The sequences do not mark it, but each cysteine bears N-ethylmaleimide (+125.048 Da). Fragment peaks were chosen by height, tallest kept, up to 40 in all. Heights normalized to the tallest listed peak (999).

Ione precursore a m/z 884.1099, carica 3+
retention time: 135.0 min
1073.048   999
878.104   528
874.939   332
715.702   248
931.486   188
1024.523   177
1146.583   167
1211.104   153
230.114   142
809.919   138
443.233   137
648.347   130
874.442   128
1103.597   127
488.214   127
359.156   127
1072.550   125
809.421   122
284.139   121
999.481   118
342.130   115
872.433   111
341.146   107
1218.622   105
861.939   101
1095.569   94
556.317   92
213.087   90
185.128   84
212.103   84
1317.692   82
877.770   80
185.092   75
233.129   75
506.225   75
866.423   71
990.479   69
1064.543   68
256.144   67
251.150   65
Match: QTEFPWLMSNVVDNETGR[+10.0083]PLGGGK[+8.0142] [90%]
Modifications: a heavy SILAC label on R18 and a heavy SILAC label on K24; Elemental formula: C103[13C]12H178N26[15N]6O37S; Calculated monoisotopic mass: 2649.2976 Da; Error: +3.9 ppm; Share of listed intensity explained: 71%; Protein match: Uncharacterized protein, isoform C (Dmel\CG11883, A8DY95); Residues: 309-332; Precursor neutral mass: 2649.308 Da; Order not shown by the fragments: Q1-T2, S9-V11, N14-K24
Annotated peaks: 1103.597 = y11; 1218.622 = y12; 1317.692 = y13; 809.421 = y16(2+); 874.939 = y17(2+); 931.486 = y18(2+); 1024.523 = y19(2+); 1073.048 = y20(2+); 1146.583 = y21(2+); 1211.104 = y22(2+); 230.114 = b2; 359.156 = b3; 506.225 = b4; 866.423 = y17-17(2+); 1064.543 = y20-17(2+); 212.103 = b2-18; 213.087 = b2-17; 341.146 = b3-18; 342.130 = b3-17; 488.214 = b4-18; 878.104 = parent-18(3+); 256.144 = PW-28 internal; 284.139 = PW internal; 809.919 = y16(2+) iso1

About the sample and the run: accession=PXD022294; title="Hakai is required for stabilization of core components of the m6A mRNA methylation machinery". Origin (species): Drosophila melanogaster. Conditions of this sample: strain: S2R+; material: cells; silac mix: Hakai knockdown (heavy) vs lacZ control knockdown (light), forward. Enzymatic digestion was performed using trypsin. Spectra were acquired by HCD fragmentation; the instrument was Q Exactive Plus.